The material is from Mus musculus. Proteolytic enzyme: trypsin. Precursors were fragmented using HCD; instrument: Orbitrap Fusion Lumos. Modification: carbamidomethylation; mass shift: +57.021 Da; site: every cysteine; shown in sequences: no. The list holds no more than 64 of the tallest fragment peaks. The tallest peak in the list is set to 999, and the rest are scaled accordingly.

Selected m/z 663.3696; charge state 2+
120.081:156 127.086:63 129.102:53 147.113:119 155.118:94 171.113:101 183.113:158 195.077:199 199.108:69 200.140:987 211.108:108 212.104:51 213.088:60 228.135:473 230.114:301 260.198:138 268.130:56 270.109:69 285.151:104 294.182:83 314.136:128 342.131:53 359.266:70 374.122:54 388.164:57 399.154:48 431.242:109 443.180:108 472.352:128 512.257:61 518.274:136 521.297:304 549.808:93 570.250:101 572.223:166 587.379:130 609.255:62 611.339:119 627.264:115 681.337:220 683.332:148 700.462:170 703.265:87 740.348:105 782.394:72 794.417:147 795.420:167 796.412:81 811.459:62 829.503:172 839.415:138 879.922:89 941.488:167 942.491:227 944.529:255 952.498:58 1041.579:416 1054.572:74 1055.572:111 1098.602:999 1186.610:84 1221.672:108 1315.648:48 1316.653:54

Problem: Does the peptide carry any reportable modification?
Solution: No.

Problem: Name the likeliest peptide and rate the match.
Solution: NLGPDELDLVLK (near certain)

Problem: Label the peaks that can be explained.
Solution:
- y10, 1098.602
- a2, 200.140
- b2, 228.135
- y9, 1041.579
- y9 2+, 521.297
- y8, 944.529
- y7, 829.503
- y6, 700.462
- y2, 260.198
- y5, 587.379
- y4, 472.352
- y1, 147.113
- b2-NH3, 211.108
- b3, 285.151
- int. LG, 171.113
- y10 2+, 549.808
- y3, 359.266
- int. GPD, 270.109
- b6-NH3, 609.255
- int. PD, 213.088
- b3-NH3, 268.130
- int. PDE, 342.131
- y1-H2O, 129.102
- int. GPDE, 399.154
Apparently also in the isolation window: TQPTDEEMLFIYSHFK, 3+, precursor 662.65. Ions: b2 230.114, y2 294.182, y3 431.242, y4 518.274, y5 681.337, y6 794.417, y7 941.488, y8 1054.572